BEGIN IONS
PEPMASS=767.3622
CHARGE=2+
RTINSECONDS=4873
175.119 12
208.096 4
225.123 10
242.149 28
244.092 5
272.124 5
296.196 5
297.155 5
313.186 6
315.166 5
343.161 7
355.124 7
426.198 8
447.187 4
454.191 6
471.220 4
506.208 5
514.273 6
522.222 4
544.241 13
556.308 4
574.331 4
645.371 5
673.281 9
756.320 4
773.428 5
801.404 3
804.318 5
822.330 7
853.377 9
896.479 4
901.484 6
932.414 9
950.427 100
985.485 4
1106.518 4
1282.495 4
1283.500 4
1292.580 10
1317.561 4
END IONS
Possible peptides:
  LQADGVPPSFDEMK (almost certain, 99%)
Monoisotopic mass: 1532.7181 Da
From protein: LexA repressor (lexA, Q5LRH4)
Location: 17-30
Measured neutral mass: 1532.710 Da
Order not shown by the fragments: L1-Q2, G5-V6, S9-F10, D11-K14
Matched peaks:
- b2-NH3, 225.123
- b2, 242.149
- internal ADG, 244.092
- internal DGV, 272.124
- b3, 313.186
- internal ADGV, 343.161
- internal PSFD, 447.187
- y4, 522.222
- internal PPSFD, 544.241
- internal PPSFDE, 673.281
- y6, 756.320
- y7, 853.377
- y8-H2O, 932.414
- y8, 950.427
- y10, 1106.518
- y12, 1292.580
Probably co-isolated: ASGDARPGFVEDDPSTWGNPAR (3+, m/z 768.02): y1 175.119, y5 514.273, y7 801.404, y9 985.485, b13 1317.561

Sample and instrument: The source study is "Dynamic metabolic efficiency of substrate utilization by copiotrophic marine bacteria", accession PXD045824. Species listed for the study: Alteromonas macleodii and Ruegeria pomeroyi DSS-3. Sample conditions: strain: DSS-3; material: cells; medium: acetate. Digestion protease: trypsin. The instrument was Orbitrap Fusion.